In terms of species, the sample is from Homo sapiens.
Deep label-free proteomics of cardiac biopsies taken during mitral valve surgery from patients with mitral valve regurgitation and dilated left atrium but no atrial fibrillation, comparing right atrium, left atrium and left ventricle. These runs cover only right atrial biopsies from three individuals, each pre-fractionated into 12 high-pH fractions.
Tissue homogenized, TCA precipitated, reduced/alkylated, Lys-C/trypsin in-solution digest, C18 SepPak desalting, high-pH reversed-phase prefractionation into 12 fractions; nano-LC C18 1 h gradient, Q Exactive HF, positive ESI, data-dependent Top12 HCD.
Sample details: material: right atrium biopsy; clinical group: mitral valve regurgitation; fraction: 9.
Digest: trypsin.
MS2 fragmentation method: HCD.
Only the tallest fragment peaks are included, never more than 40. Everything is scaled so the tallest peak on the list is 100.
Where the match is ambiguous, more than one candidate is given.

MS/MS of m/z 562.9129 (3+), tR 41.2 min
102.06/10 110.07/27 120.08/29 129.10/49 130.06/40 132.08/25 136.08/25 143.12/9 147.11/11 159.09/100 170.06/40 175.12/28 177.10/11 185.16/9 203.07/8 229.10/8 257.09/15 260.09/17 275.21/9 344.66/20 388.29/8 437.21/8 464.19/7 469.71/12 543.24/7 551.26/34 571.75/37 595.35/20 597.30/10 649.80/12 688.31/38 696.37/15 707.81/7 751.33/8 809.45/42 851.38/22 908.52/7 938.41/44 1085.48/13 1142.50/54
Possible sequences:
1. WSDGVGFSYHNFDR	very high, 99%
Calculated monoisotopic mass: 1685.7223 Da
Matched intensity: 60%
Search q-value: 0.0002
Protein: C-type mannose receptor 2 (MRC2, Q9UBG0)
Species: Homo sapiens
Observed mass: 1685.717 Da
Stretches of unproven order: W1-D3, G4-V5, F12-D13
Interpreted peaks:
mz,ion
110.07,imm. H
120.08,imm. F
136.08,imm. Y
159.09,imm. W
175.12,y1
203.07,int SD
260.09,int SDG
344.66,y5^2
437.21,y3
469.71,y7^2
543.24,y8^2
551.26,y4
571.75,y9^2
649.80,y11^2
688.31,y5
851.38,y6
938.41,y7
1085.48,y8
1142.50,y9